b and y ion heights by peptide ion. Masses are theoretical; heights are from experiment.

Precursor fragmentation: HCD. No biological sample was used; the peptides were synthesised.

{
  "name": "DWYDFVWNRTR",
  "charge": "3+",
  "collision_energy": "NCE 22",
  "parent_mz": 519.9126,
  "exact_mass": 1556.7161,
  "productMz": [175.119, 216.638, 273.659, 302.114, 366.699, 416.233, 465.177, 489.767, 547.281, 580.204, 628.812, 721.852],
  "rel": [1, 1, 1, 16, 1, 1, 1, 7, 21, 1, 100, 1],
  "ion": ["y1", "y3^2+", "y4^2+", "b2", "y5^2+", "y6^2+", "b3", "y7^2+", "y8^2+", "b4", "y9^2+", "y10^2+"]
}

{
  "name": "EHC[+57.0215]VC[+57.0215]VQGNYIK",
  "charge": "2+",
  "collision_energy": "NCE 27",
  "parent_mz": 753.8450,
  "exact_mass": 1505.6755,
  "productMz": [147.113, 260.197, 267.109, 423.260, 427.139, 526.208, 537.303, 542.719, 594.325, 620.794, 624.250, 686.238, 689.324, 722.383, 785.307, 821.452, 913.365, 981.482, 1080.551, 1084.430, 1240.581, 1247.493, 1360.577],
  "rel": [22, 19, 100, 8, 47, 16, 5, 5, 34, 6, 14, 10, 43, 35, 11, 20, 13, 77, 52, 8, 98, 15, 6],
  "ion": ["y1", "y2", "b2", "y3", "b3", "b4", "y4", "b9^2+", "y5", "y10^2+", "b10^2+", "b5", "y11^2+", "y6", "b6", "y7", "b7", "y8", "y9", "b9", "y10", "b10", "b11"]
}

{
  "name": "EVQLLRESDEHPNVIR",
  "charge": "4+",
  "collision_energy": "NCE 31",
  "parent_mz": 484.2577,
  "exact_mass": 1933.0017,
  "productMz": [175.119, 229.118, 288.203, 299.687, 368.217, 387.271, 432.738, 451.229, 488.923, 490.251, 501.314, 526.618, 533.767, 569.304, 598.367, 602.327, 732.881, 1070.548],
  "rel": [8, 2, 2, 35, 10, 5, 19, 19, 37, 1, 12, 50, 5, 47, 100, 4, 2, 1],
  "ion": ["y1", "b2", "y2", "y5^2+", "y6^2+", "y3", "y7^2+", "y11^3+", "y12^3+", "y8^2+", "y4", "y13^3+", "y9^2+", "y14^3+", "y5", "y15^3+", "y12^2+", "b9"]
}